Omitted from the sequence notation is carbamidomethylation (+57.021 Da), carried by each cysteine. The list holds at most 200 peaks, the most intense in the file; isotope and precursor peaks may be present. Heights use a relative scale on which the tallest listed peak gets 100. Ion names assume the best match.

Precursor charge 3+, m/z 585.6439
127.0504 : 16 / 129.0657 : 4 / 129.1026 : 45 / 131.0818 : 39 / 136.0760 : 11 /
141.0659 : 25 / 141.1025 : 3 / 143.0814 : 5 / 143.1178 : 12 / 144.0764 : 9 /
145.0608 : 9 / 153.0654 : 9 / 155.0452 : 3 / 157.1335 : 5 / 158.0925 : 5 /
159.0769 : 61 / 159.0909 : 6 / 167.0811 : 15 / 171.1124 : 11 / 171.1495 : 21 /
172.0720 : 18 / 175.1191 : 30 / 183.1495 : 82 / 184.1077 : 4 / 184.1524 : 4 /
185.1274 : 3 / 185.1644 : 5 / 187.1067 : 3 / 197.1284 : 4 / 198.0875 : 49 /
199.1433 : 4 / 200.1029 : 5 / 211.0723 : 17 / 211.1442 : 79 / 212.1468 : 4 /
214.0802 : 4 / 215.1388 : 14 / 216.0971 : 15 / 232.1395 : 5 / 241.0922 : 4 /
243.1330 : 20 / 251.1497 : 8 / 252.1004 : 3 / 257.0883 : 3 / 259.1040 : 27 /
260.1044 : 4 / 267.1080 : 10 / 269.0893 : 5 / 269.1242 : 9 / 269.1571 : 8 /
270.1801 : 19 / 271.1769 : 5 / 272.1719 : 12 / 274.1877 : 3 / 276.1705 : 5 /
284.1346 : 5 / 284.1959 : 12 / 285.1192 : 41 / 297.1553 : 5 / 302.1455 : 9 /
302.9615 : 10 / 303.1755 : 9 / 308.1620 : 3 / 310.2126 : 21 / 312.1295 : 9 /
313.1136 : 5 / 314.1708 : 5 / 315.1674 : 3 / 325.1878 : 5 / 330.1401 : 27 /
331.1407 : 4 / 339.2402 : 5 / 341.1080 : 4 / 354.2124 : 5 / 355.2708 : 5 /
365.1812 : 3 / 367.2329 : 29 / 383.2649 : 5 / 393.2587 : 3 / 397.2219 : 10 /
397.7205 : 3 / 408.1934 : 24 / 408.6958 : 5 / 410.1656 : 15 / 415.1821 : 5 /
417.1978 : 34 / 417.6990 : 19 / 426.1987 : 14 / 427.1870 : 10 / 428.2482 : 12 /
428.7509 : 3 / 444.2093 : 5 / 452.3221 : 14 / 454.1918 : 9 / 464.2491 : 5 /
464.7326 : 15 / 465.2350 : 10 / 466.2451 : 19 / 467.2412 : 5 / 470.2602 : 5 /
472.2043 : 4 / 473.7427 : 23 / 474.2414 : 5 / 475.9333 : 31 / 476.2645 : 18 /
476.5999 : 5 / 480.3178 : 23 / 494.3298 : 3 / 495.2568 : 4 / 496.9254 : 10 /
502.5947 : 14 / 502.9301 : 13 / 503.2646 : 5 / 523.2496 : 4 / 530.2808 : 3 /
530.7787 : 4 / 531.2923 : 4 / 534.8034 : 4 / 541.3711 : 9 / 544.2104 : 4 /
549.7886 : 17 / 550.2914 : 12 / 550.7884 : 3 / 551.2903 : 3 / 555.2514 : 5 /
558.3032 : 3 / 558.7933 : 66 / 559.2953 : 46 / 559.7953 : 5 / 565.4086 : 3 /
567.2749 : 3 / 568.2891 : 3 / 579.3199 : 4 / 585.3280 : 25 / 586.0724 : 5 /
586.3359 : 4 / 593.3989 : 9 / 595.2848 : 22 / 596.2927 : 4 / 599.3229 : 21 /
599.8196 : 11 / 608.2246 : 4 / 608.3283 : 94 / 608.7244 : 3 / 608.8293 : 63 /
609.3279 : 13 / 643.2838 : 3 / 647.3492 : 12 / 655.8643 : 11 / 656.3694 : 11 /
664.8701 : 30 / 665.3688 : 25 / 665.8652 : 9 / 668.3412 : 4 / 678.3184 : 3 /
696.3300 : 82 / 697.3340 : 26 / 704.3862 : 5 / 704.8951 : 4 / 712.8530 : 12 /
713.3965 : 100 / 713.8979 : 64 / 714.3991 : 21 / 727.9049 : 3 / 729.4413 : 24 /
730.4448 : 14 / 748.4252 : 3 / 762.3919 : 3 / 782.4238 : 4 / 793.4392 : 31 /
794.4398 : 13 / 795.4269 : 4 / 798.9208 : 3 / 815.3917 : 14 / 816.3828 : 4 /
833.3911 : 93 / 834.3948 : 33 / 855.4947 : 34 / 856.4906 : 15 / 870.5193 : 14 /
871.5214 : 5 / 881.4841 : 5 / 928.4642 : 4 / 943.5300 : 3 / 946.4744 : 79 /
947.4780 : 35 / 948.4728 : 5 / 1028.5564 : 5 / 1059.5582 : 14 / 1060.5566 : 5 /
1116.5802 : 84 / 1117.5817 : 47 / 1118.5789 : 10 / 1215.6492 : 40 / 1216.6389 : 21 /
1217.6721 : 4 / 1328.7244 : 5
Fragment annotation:
* 127.0504 = int SG-H2O
* 129.0657 = int AG
* 131.0818 = a2
* 136.0760 = imm Y
* 141.0659 = b2-H2O
* 143.1178 = int GI-CO
* 144.0764 = int GN-CO
* 145.0608 = int SG
* 158.0925 = y1-NH3
* 159.0769 = b2
* 171.1124 = int GI
* 172.0720 = int GN
* 175.1191 = y1
* 183.1495 = int PL-CO
* 184.1524 = int PL-CO iso1
* 198.0875 = b3-H2O
* 211.1442 = int PL
* 212.1468 = int PL iso1
* 216.0971 = b3
* 232.1395 = y2
* 241.0922 = int SGN-H2O
* 251.1497 = int LH
* 259.1040 = int SGN
* 260.1044 = int SGN iso1
* 269.1242 = int GNP
* 270.1801 = int LVG
* 284.1959 = int GIL
* 302.1455 = a4
* 303.1755 = y3
* 310.2126 = int PLV
* 312.1295 = b4-H2O
* 313.1136 = b4-NH3
* 325.1878 = int NPL
* 330.1401 = b4
* 331.1407 = b4 iso1
* 367.2329 = int PLVG
* 383.2649 = int LVGI
* 408.1934 = y7-H2O++
* 408.6958 = y7-H2O++ iso1
* 410.1656 = b5-NH3
* 417.1978 = y7++
* 417.6990 = y7++ iso1
* 464.7326 = y8-H2O++
* 465.2350 = y8-H2O++ iso1
* 466.2451 = y4
* 473.7427 = y8++
* 474.2414 = y8++ iso1
* 480.3178 = int PLVGI
* 523.2496 = b6-NH3
* 530.2808 = y9++
* 530.7787 = y9++ iso1
* 549.7886 = y10-H2O++
* 550.2914 = y10-H2O++ iso1
* 550.7884 = y10-H2O++ iso2
* 551.2903 = y10-H2O++ iso3
* 558.7933 = y10++
* 559.2953 = y10++ iso1
* 559.7953 = y10++ iso2
* 593.3989 = int PLVGIL
* 595.2848 = y5
* 596.2927 = y5 iso1
* 599.3229 = y11-H2O++
* 599.8196 = y11-H2O++ iso1
* 608.3283 = y11++
* 608.8293 = y11++ iso1
* 609.3279 = y11++ iso2
* 655.8643 = y12-H2O++
* 656.3694 = y12-H2O++ iso1
* 664.8701 = y12++
* 665.3688 = y12++ iso1
* 665.8652 = y12++ iso2
* 678.3184 = y6-H2O
* 696.3300 = y6
* 697.3340 = y6 iso1
* 704.3862 = y13-H2O++
* 713.3965 = y13++
* 713.8979 = y13++ iso1
* 714.3991 = y13++ iso2
* 762.3919 = b15++
* 798.9208 = y15++
* 833.3911 = y7
* 834.3948 = y7 iso1
* 928.4642 = y8-H2O
* 946.4744 = y8
* 947.4780 = y8 iso1
* 948.4728 = y8 iso2
* 1059.5582 = y9
* 1060.5566 = y9 iso1
* 1116.5802 = y10
* 1117.5817 = y10 iso1
* 1118.5789 = y10 iso2
* 1215.6492 = y11
* 1328.7244 = y12
Best match: ASGNPLVGILHTEYAGR
Chance of being right: 99%
Formula: C77H123N23O24
Error: -0.7 ppm
Explained intensity: 70%
Cleavages seen: 15 of 16
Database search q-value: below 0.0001
Neutral mass: 1753.910 Da

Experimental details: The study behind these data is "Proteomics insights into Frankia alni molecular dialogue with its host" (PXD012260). Derived from Frankia alni ACN14a. Conditions of this sample: strain: ACN14a. The protein sample was treated with trypsin for digestion. The measurements were made on Q Exactive.